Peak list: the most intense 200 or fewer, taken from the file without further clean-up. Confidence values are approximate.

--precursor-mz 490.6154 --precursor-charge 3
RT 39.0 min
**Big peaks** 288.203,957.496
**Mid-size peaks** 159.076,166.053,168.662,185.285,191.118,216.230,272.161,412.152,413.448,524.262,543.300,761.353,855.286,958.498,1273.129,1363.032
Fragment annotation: 288.203 is y2 | 957.496 is y8 | 543.300 is y9^2 | 159.076 is b2 | 272.161 is b3 | 958.498 is y8 isotope
Proposed sequence: TGLLKPTELNDIR [highly likely]
Modifications: none; Formula: C64H112N18O21; Mass error: -0.4 ppm; Explained intensity: 45%; Cleavages seen: 5 of 12; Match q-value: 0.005; Observed mass: 1468.824 Da

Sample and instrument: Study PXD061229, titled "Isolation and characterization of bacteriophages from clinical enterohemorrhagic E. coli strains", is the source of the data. Phages purified on CsCl gradient, dialyzed, acetone precipitated, urea denatured, reduced/alkylated, C18 SPE cleanup, overnight trypsin digestion; nano-LC on C18 EasySpray column, 90 min gradient, DDA on Orbitrap Fusion Lumos. Digestion protease: trypsin. The peptide ions were fragmented by HCD; the mass spectrometer was Orbitrap Fusion Lumos.